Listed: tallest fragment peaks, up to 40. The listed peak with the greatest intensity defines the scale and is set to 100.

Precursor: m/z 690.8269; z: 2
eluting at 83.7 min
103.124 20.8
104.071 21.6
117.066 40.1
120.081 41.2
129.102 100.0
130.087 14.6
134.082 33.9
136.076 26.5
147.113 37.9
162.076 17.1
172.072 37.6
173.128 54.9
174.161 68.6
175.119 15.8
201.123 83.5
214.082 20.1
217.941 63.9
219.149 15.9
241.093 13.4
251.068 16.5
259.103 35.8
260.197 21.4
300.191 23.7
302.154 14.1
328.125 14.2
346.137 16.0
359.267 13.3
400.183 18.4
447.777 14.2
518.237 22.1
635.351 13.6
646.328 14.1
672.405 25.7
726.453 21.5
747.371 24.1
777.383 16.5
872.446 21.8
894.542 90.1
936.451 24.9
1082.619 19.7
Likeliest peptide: (cam)-SNSVEM(ox)DWVLK
Posterior probability: 0.70
Neutral mass: 1379.639 Da
Peak labels:
ion	m/z
a1	117.066
y1-H2O	129.102
y1-NH3	130.087
y1	147.113
b2-H2O	241.093
b2	259.103
y2	260.197
b3-H2O	328.125
b3	346.137
y3	359.267
y7	936.451

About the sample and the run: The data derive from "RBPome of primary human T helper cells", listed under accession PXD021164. Biological source: Homo sapiens. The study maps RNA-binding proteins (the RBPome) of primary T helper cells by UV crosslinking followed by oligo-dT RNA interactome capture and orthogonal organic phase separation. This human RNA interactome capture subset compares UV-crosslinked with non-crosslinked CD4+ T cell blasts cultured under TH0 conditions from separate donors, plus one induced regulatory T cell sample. Recorded for this sample: material: CD4+ T helper cells (TH0 culture); treatment: UV crosslinking; extract: oligo-dT RNA interactome capture eluate, RNase treated. Cleaved with trypsin. Acquired on Q Exactive HF with HCD.